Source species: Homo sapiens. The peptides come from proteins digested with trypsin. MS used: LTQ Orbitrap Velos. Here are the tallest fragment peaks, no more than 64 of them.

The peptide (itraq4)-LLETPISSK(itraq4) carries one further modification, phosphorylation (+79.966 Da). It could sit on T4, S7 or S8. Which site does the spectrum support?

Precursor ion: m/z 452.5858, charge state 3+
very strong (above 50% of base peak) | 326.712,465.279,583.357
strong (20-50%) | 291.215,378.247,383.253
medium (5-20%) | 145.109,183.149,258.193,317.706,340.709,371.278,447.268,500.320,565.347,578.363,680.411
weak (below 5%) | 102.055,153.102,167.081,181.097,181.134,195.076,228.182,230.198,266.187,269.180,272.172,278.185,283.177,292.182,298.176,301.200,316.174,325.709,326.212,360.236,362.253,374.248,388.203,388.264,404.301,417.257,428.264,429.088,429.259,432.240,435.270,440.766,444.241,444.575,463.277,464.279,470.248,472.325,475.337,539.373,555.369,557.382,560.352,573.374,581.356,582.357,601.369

The modification lies on T4, hence (itraq4)-LLET(ph)PISSK(itraq4). What is seen for y3 at 465.279 and y4 at 578.363 fits T4 and does not fit S7. The signal assigned to y2 at 378.247, y3 at 465.279 and y4 at 578.363 is compatible with T4 and not with S8.

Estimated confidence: 99%
Labelled peaks:
291.215	y1 +K(itraq4)
378.247	y2 +S
465.279	y3 +S
578.363	y4 +I
258.193	b1 +(itraq4)-L
371.278	b2 +L
500.320	b3 +E
360.236	y2-H2O
447.268	y3-H2O
560.352	y4-H2O
583.357	b4-H3PO4
680.411	b5-H3PO4
230.198	a1
472.325	a3
298.176	int(PIS)
102.055	E immonium
145.109	tag ion